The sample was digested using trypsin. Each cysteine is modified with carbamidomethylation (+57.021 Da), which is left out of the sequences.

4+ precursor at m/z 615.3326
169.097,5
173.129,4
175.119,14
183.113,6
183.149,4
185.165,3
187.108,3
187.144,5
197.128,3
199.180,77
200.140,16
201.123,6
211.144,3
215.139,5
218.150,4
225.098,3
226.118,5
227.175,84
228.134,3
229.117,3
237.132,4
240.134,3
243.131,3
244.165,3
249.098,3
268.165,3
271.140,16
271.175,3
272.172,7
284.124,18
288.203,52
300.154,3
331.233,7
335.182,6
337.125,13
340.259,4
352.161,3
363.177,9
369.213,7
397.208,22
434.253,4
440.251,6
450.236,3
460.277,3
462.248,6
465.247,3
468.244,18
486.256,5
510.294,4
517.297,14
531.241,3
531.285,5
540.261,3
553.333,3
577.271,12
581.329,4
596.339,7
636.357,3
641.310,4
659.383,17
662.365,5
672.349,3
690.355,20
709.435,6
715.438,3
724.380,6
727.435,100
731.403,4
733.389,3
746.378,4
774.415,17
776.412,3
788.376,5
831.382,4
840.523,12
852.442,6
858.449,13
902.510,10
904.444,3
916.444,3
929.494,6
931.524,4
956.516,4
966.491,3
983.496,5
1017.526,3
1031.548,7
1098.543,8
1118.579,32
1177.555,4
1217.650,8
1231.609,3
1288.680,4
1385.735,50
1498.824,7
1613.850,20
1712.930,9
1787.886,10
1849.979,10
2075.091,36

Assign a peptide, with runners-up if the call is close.
1. GVNLPGAHVDLPAVSEKDKQDLR (confidence 99%)

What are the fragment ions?
288.203: y2; 1385.735: y12; 2075.091: y19; 1118.579: y9; 397.208: DLPA internal; 1613.850: y14; 774.415: y6; 659.383: y5; 271.140: b3; 175.119: y1; 577.271: PGAHVD internal; 1849.979: y16; 902.510: y7; 1712.930: y15; 363.177: PGAH internal; 1217.650: y10; 1498.824: y13; 1031.548: y8; 724.380: b21 3+; 462.248: PGAHV internal; 226.118: PGA internal; 531.285: y4; 1288.680: y11; 465.247: HVDL internal; 268.165: LPG internal; 271.175: y2-NH3; 352.161: HVD internal

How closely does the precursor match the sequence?
That is an error of +1.5 ppm, since the calculated m/z is 615.3317.

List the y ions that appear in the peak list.
y1, y2, y4, y5, y6, y7, y8, y9, y10, y11, y12, y13, y14, y15, y16 and y19.

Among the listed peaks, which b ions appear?
b3 and b21.